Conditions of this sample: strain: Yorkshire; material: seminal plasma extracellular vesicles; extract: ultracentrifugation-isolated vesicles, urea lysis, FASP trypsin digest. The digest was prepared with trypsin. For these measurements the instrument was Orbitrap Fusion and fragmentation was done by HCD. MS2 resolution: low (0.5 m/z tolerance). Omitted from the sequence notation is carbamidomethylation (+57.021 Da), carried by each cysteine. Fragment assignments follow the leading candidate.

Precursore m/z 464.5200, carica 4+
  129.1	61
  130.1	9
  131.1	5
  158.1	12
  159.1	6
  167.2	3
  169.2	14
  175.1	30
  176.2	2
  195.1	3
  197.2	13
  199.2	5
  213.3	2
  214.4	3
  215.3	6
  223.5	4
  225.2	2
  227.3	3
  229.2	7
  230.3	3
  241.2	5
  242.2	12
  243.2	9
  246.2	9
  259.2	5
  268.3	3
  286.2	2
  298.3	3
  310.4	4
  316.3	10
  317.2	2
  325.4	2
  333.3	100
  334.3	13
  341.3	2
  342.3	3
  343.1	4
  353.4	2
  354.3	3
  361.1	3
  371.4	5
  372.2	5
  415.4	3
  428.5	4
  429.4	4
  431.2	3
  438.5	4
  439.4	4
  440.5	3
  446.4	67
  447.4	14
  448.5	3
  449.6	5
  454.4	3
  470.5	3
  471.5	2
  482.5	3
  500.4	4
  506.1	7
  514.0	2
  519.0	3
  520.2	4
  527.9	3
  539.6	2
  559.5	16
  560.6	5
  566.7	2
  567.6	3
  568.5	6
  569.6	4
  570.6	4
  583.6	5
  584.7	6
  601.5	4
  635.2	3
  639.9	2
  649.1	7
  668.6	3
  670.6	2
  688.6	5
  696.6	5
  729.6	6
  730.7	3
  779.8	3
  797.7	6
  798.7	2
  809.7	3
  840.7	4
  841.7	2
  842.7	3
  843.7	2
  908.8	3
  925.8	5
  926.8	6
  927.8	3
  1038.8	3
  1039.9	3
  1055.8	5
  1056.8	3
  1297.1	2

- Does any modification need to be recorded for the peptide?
  No, there is none to report.

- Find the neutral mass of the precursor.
  From (m/z − 1.00728) × 4 we get 1854.051 Da.

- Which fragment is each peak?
  * 175.1 = y1
* 246.2 = y2
* 333.3 = y3
* 446.4 = y4
* 559.5 = y5
* 688.6 = y6
* 242.2 = b2
* 371.4 = b3
* 500.4 = b4
* 601.5 = b5
* 729.6 = b6
* 1038.8 = b9
* 158.1 = y1-NH3
* 316.3 = y3-NH3
* 447.4 = y4 isotope
* 560.6 = y5 isotope
* 730.7 = b6 isotope
* 1039.9 = b9 isotope

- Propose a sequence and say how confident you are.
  {"LKEETKPVLEELISAR": 0.99}